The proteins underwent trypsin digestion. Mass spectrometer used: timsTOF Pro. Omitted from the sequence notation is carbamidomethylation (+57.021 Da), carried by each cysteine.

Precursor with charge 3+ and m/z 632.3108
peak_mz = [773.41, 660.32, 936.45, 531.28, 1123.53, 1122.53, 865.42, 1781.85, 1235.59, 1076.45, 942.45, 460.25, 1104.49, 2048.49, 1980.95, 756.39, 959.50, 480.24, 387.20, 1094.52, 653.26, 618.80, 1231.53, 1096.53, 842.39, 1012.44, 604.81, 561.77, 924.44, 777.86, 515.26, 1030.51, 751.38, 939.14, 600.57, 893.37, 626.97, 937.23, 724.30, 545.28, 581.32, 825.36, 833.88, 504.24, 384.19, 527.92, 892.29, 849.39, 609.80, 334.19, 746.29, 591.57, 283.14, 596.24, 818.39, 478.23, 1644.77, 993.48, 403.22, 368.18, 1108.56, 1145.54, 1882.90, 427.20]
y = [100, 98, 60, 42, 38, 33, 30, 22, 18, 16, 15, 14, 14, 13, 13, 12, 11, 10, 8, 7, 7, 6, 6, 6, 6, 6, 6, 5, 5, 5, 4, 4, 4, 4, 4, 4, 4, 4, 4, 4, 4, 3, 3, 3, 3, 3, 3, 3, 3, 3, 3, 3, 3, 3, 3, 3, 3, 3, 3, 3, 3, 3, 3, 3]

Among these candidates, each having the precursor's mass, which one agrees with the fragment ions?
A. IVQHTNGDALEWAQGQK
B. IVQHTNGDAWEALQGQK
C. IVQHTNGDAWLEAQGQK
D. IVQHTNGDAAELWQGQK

C fits best. b and y ions with a match: 10 for A, 12 for B, 15 for C and 9 for D.

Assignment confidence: 99%
Labelled peaks:
y7^2+	387.20
y4	460.25
y8^2+	480.24
y5	531.28
b10^2+	561.77
b11-NH3^2+	609.80
y6	660.32
y7-NH3	756.39
y7	773.41
y14^2+	777.86
b8	865.42
b9	936.45
y8-NH3	942.45
y8	959.50
y9	1030.51
a10	1094.52
b10	1122.53
b10 iso1	1123.53
y10	1145.54
b11	1235.59
y16	1781.85